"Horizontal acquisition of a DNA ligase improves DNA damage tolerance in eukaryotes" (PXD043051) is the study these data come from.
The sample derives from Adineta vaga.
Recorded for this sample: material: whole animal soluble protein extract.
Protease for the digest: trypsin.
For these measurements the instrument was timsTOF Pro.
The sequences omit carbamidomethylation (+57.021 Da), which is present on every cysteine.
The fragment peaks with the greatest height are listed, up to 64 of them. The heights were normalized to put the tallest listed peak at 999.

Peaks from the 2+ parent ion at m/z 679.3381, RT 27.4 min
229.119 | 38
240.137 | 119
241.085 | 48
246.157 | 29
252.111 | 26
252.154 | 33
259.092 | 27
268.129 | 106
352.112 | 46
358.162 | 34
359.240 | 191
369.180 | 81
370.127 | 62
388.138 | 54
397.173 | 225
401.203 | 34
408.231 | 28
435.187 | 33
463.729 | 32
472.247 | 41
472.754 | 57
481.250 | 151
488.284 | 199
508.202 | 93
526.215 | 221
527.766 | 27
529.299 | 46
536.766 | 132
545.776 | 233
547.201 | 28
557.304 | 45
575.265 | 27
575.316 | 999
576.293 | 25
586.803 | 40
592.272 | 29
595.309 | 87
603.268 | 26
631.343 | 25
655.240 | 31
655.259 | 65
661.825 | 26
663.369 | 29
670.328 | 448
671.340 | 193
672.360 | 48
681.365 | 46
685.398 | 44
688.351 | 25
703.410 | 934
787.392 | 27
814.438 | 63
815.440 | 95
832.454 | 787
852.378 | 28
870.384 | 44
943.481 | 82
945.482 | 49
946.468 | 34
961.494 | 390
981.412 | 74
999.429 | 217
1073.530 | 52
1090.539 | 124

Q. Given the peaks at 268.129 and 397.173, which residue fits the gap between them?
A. The observed gap, 129.044, agrees with the residue mass of glutamate (E), 129.043.

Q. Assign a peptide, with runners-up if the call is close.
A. [-17.0265]-QGVEEEKSELAR
Match probability: 0.99

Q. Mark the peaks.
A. 229.12 internal-VE, 240.14 a3, 241.09 internal-EE-H2O, 246.16 y2, 259.09 internal-EE, 268.13 b3, 358.16 internal-VEE, 359.24 y3, 369.18 a4, 370.13 internal-EEE-H2O, 388.14 internal-EEE, 397.17 b4, 401.20 internal-SELA, 472.25 y8-H2O++, 481.25 y8++, 488.28 y4, 508.20 b5-H2O, 526.22 b5, 536.77 y9-H2O++, 545.78 y9++, 557.30 y5-H2O, 575.32 y5, 595.31 y10++, 655.26 b6, 670.33 precursor-H2O++, 685.40 y6-H2O, 703.41 y6, 814.44 y7-H2O, 832.45 y7, 852.38 b8-H2O, 870.38 b8, 943.48 y8-H2O, 961.49 y8, 981.41 b9-H2O, 999.43 b9, 1090.54 y9

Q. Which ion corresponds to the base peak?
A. You are looking at y5 at m/z 575.316, which corresponds to the last 5 residues (SELAR), charge 1+.

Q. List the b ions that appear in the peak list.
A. b3, b4, b5, b6, b8 and b9.

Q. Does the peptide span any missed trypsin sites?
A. Yes, 1; the enzyme did not cut after K7.

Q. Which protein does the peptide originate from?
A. T-complex protein 1 subunit beta (EDS130_LOCUS4238, A0A814DIE8, Adineta ricciae), residues 17 to 28 (other genes whose proteins hold it: 3).